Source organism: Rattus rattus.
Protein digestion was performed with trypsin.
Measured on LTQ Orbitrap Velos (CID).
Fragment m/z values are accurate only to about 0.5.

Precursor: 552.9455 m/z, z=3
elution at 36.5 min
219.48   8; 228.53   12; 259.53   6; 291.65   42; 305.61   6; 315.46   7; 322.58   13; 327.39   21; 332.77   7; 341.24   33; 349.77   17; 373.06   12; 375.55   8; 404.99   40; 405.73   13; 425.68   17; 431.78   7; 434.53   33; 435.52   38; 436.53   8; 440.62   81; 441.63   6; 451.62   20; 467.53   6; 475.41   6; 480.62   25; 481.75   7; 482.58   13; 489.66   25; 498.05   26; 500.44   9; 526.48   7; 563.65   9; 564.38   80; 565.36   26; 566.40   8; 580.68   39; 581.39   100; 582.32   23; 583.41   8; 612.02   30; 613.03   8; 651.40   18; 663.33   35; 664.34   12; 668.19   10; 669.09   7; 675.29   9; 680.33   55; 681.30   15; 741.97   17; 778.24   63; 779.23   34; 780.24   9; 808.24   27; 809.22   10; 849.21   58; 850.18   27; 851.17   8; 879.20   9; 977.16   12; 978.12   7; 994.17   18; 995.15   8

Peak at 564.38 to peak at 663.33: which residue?
Gap of 98.95 observed, consistent with residue mass 99.07 for valine (V).

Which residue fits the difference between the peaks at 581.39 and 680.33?
Gap of 98.94 observed, consistent with residue mass 99.07 for valine (V).

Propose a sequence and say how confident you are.
(itraq8)-EM(ox)VQADVELM(ox)R (99%)

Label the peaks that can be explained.
425.68 → y7^2+
435.52 → y3
436.53 → y3 isotope
440.62 → b5^2+
498.05 → b6^2+
564.38 → y4
565.36 → y4 isotope
581.39 → b2
582.32 → b2 isotope
612.02 → b8^2+
663.33 → y5
664.34 → y5 isotope
668.19 → b9^2+
680.33 → b3
681.30 → b3 isotope
741.97 → b10^2+
778.24 → y6
779.23 → y6 isotope
808.24 → b4
809.22 → b4 isotope
849.21 → y7
850.18 → y7 isotope

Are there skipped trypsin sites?
None.

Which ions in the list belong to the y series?
y3, y4, y5, y6 and y7.

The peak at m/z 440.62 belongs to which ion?
m/z: 440.62 | Ion: b5^2+ | Description: the first 5 residues (EMVQA), charge 2+